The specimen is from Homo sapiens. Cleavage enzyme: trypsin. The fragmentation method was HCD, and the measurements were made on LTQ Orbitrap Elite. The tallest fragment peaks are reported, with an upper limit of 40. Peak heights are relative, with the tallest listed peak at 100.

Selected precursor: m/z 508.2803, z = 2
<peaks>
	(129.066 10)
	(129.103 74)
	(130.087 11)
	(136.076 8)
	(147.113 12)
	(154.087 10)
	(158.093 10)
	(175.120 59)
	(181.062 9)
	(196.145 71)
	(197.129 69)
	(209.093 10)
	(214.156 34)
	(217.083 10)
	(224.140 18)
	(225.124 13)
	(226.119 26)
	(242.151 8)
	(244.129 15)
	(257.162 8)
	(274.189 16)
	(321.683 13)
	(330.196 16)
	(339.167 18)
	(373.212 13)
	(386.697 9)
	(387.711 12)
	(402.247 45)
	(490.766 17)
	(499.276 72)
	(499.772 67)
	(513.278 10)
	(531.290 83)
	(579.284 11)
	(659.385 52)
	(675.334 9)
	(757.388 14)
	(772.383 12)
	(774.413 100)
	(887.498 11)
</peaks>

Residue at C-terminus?
That is arginine (R).

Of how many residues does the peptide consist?
Length: 8 residues.

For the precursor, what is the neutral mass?
It is 1014.546 Da, since (m/z − 1.00728) × 2 gives that value.

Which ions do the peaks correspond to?
158.093 -> y1-NH3 | 175.120 -> y1 | 214.156 -> a2 | 224.140 -> b2-H2O | 225.124 -> b2-NH3 | 242.151 -> b2 | 244.129 -> internal DK | 257.162 -> y2-NH3 | 274.189 -> y2 | 321.683 -> y5-NH3++ | 330.196 -> y5++ | 339.167 -> b3-H2O | 387.711 -> y6++ | 402.247 -> y3 | 499.276 -> precursor-H2O++ | 499.772 -> precursor-NH3++ | 513.278 -> y4-H2O | 531.290 -> y4 | 659.385 -> y5 | 757.388 -> y6-NH3 | 774.413 -> y6 | 887.498 -> y7

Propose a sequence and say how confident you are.
QLDKEQVR
P(correct): 99%